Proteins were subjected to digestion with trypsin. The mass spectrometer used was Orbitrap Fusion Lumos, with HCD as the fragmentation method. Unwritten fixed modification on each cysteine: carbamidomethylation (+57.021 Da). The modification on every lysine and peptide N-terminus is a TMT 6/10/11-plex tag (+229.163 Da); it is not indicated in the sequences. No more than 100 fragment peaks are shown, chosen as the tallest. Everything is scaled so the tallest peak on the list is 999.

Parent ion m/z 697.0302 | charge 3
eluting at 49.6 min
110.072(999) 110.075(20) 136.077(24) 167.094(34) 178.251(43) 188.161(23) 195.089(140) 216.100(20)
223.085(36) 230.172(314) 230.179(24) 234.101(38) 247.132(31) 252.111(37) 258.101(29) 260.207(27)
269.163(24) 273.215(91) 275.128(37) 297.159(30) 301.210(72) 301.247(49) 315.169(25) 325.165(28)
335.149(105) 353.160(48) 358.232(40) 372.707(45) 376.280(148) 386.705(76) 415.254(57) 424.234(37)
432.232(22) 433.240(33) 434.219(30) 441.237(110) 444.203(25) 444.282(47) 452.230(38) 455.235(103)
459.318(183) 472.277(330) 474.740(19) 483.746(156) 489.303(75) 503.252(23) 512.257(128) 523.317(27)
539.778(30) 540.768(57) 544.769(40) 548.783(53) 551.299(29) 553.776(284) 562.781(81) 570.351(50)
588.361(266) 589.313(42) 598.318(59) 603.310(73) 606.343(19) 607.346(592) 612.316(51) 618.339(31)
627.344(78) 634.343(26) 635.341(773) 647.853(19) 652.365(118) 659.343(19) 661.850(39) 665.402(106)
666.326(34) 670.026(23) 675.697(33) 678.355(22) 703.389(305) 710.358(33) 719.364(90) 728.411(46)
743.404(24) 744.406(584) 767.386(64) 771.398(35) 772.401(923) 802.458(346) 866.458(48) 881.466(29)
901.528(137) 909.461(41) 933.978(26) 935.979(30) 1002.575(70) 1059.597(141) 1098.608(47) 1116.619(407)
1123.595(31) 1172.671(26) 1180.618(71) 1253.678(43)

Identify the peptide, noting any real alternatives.
AGGGYHHGGTVVDEM(+15.99)K (high, 99%)

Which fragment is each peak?
110.072 = imm H; 772.401 = b6; 635.341 = b5; 607.346 = a5; 744.406 = a6; 1116.619 = y9-CH4SO; 802.458 = y5-CH4SO; 472.277 = b4; 230.172 = whole tag; 703.389 = y4-CH4SO; 553.776 = b10-H2O^2+; 588.361 = y3-CH4SO; 459.318 = y2-CH4SO; 483.746 = b8^2+; 376.280 = y1; 1059.597 = y8-CH4SO; 195.089 = internal HG; 901.528 = y6-CH4SO; 512.257 = b9^2+; 652.365 = y3; 455.235 = b7^2+; 273.215 = a1; 719.364 = b13^2+; 562.781 = b10^2+; 627.344 = y10-CH4SO^2+; 386.705 = b6^2+; 603.310 = b11-H2O^2+; 301.210 = b1; 1180.618 = y9; 1002.575 = y7-CH4SO; 767.386 = y4; 415.254 = b3; 612.316 = b11^2+; 866.458 = y5; 353.160 = internal HGGT; 444.282 = a4; 1253.678 = y10-CH4SO; 909.461 = b7; 358.232 = b2; 661.850 = b12^2+; 252.111 = internal HGG; 275.128 = internal HH; 167.094 = internal HG-CO; 675.697 = prec-CH4SO^3+; 710.358 = b13-H2O^2+; 1123.595 = y8; 247.132 = internal HH-CO; 881.466 = a7; 523.317 = y2; 634.343 = y3-H2O; 315.169 = internal GGTV; 136.077 = imm Y; 503.252 = b9-H2O^2+; 216.100 = internal GGT; 659.343 = y10^2+; 474.740 = b8-H2O^2+

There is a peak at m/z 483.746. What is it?
Assignment for m/z 483.746: b8^2+, i.e. the first 8 residues (AGGGYHHG), charge 2+.